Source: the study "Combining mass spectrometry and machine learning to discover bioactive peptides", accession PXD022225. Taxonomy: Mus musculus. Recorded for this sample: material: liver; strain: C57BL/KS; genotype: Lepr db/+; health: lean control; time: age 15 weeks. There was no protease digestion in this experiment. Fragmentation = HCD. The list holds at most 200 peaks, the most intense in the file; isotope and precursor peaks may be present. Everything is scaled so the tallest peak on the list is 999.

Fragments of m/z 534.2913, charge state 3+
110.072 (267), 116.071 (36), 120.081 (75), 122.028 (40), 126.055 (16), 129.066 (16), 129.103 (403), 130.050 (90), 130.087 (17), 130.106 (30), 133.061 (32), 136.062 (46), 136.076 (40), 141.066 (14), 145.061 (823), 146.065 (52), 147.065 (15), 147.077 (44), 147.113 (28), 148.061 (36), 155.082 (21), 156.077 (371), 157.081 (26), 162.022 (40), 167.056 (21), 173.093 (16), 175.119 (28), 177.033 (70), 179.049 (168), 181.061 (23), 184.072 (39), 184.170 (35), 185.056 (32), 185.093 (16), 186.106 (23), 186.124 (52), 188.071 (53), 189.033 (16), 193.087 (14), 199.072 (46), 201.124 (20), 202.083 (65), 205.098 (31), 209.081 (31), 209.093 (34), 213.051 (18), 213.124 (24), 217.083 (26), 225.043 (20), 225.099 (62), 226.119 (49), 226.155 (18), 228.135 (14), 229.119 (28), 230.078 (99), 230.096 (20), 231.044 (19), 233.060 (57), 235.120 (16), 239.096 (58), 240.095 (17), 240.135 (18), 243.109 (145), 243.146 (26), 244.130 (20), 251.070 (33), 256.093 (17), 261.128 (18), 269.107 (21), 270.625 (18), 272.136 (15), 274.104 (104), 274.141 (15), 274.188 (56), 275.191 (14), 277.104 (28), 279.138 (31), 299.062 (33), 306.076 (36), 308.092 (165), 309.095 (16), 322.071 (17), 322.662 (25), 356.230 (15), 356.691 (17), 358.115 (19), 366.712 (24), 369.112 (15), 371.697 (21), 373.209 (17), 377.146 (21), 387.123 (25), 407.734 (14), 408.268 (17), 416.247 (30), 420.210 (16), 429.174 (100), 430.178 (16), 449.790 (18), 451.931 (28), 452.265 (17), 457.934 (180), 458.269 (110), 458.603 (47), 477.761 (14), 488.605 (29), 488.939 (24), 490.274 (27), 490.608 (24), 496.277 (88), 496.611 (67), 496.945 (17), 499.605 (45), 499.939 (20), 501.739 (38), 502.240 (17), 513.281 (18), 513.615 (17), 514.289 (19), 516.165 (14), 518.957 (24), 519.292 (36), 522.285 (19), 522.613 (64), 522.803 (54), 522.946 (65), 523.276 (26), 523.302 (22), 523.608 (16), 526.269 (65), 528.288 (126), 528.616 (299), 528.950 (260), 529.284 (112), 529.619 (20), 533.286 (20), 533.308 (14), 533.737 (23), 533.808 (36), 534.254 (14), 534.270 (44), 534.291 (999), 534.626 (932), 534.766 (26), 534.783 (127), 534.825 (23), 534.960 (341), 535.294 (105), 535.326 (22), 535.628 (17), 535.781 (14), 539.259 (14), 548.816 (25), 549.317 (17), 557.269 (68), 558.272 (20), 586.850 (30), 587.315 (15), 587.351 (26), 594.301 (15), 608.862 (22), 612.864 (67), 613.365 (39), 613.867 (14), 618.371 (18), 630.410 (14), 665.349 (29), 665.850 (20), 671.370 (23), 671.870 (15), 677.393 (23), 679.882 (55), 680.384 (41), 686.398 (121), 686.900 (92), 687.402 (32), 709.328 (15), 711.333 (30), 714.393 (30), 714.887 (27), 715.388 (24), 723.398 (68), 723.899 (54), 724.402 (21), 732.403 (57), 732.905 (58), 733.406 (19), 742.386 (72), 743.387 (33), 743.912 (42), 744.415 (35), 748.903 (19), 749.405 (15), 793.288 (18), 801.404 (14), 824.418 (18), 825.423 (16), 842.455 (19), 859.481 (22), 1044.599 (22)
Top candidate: NDFKRVVGKKGESH (near certain, 99%)
Modifications: none; Organism: Mus musculus; Measured neutral mass: 1599.852 Da; Residues the ladder does not order: R5-V7, G8-K9, G11-E12
Peak identities: 156.077 is y1, 243.109 is y2, 429.174 is y4, 557.269 is y5, 279.138 is y5^2+, 742.386 is y7, 371.697 is y7^2+, 548.816 is y10^2+, 612.864 is y11^2+, 686.398 is y12^2+, 457.934 is y12^3+, 743.912 is y13^2+, 496.277 is y13^3+, 230.078 is b2, 377.146 is b3, 859.481 is b7, 1044.599 is b9, 522.803 is b9^2+, 586.850 is b10^2+, 679.882 is b12^2+, 723.398 is b13^2+, 225.099 is y2-18, 539.259 is y5-18, 270.625 is y5-17^2+, 677.393 is y12-18^2+, 213.051 is b2-17, 322.662 is b5-17^2+, 842.455 is b7-17, 514.289 is b9-17^2+, 671.370 is b12-17^2+, 714.393 is b13-18^2+, 202.083 is a2, 528.288 is parent-18^3+, 528.616 is parent-17^3+, 534.291 is parent^3+, 256.093 is int. GES-18, 274.104 is int. GES, 110.072 is imm. H, 120.081 is imm. F, 157.081 is y1 iso1, 430.178 is y4 iso1, 458.269 is y12^3+ iso1, 458.603 is y12^3+ iso2, 496.611 is y13^3+ iso1, 496.945 is y13^3+ iso2, 523.302 is b9^2+ iso1, 528.950 is parent-17^3+ iso1, 529.284 is parent-17^3+ iso2, 529.619 is parent-17^3+ iso3, 534.626 is parent^3+ iso1, 549.317 is y10^2+ iso1, 558.272 is y5 iso1, 587.351 is b10^2+ iso1, 613.365 is y11^2+ iso1, 613.867 is y11^2+ iso2, 671.870 is b12-17^2+ iso1, 680.384 is b12^2+ iso1, 686.900 is y12^2+ iso1, 687.402 is y12^2+ iso2, 723.899 is b13^2+ iso1, 724.402 is b13^2+ iso2, 743.387 is y7 iso1, 744.415 is y13^2+ iso1